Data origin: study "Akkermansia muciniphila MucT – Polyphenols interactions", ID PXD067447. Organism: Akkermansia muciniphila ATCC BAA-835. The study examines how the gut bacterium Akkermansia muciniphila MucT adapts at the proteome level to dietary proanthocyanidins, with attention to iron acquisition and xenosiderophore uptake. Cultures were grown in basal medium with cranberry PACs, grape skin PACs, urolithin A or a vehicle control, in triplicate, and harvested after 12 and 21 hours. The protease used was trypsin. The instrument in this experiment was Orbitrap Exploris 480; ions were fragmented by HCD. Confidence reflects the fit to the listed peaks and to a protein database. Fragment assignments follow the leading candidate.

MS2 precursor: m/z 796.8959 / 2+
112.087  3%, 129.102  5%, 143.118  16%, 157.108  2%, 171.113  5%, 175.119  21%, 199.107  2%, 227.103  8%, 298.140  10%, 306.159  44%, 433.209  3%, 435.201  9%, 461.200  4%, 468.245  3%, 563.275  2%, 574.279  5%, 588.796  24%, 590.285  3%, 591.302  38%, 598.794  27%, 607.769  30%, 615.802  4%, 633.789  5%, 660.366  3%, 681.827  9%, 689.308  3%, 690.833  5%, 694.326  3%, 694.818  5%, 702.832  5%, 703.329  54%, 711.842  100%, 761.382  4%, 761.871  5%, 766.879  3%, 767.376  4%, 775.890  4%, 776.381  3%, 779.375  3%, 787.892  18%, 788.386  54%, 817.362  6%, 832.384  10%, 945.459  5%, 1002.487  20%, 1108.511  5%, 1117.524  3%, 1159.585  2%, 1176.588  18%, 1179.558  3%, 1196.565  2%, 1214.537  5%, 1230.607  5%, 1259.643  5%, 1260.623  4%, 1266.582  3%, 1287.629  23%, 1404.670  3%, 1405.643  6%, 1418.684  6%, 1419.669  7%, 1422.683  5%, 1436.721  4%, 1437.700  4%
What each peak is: 112.087 is imm R-NH3; 143.118 is a(2); 157.108 is y(1)-H2O; 171.113 is b(2); 175.119 is y(1); 199.107 is PE-CO internal; 227.103 is PE internal; 298.140 is PEA internal; 306.159 is y(2); 435.201 is y(3); 461.200 is PEAY internal; 468.245 is b(5); 563.275 is y(8)++; 574.279 is y(4)-NH3; 590.285 is y(9)-NH3++; 591.302 is y(4); 598.794 is y(9)++; 689.308 is y(5)-NH3; 702.832 is y(11)-H2O++; 703.329 is y(11)-NH3++; 711.842 is y(11)++; 761.382 is y(12)++; 787.892 is parent-H2O++; 788.386 is parent-NH3++; 817.362 is y(6)-NH3; 945.459 is y(7)-NH3; 1002.487 is b(9); 1108.511 is y(8)-NH3; 1179.558 is y(9)-NH3; 1259.643 is a(11); 1287.629 is b(11); 1404.670 is y(11)-H2O; 1405.643 is y(11)-NH3; 1422.683 is y(11)
Peptide call: AVPEAYKQDREMR 99%
Mods: none | Molecular formula: C67H109N21O22S | Calculated monoisotopic mass: 1591.7777 Da | Precursor error: -0.3 ppm | Intensity explained: 73% | Backbone bonds with an ion: 8 of 12 | Protein's organism: Akkermansia muciniphila | Measured neutral mass: 1591.777 Da